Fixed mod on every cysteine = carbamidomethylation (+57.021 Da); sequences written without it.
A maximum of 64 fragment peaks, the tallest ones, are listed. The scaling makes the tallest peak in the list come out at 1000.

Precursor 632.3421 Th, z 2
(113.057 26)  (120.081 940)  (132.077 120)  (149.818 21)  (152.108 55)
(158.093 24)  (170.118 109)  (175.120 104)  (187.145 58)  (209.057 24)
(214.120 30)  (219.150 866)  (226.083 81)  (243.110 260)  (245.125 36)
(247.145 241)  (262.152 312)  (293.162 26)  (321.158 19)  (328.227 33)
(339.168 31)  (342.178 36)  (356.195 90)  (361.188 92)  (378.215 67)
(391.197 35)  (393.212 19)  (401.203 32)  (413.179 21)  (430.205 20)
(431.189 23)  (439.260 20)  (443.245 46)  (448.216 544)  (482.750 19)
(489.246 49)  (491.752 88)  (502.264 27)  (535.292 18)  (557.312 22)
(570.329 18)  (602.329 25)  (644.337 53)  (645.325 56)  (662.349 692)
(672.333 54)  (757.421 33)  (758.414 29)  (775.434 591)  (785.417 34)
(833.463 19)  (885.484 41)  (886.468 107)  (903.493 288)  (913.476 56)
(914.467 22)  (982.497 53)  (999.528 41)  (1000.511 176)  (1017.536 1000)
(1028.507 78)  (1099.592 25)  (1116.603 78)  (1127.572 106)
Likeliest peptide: FVNQLK(hib)GESR (0.90)
PTMs: hydroxyisobutyrylation on K6
Matched intensity: 84%
Backbone bonds with an ion: 9 of 9
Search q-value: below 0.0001
Labelled peaks: 175.120: y1, 262.152: y2, 391.197: y3, 448.216: y4, 662.349: y5, 775.434: y6, 903.493: y7, 1017.536: y8, 1116.603: y9, 247.145: b2, 361.188: b3, 489.246: b4, 602.329: b5, 158.093: y1-NH3, 245.125: y2-NH3, 430.205: y4-H2O, 431.189: y4-NH3, 644.337: y5-H2O, 645.325: y5-NH3, 757.421: y6-H2O, 758.414: y6-NH3, 885.484: y7-H2O, 886.468: y7-NH3, 443.245: y7-H2O(2+), 999.528: y8-H2O, 1000.511: y8-NH3, 219.150: a2, 214.120: int. VN, 243.110: int. NQ, 328.227: int. LK(hib), 342.178: int. VNQ, 356.195: int. NQL, 401.203: int. K(hib)GE, 570.329: int. NQLK(hib), 120.081: imm(F)

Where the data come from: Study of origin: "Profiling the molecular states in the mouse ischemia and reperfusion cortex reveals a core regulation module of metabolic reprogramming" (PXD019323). Taxonomy: Mus musculus. Enzyme: trypsin. Fragment spectra were generated by HCD and measured on Q Exactive Plus.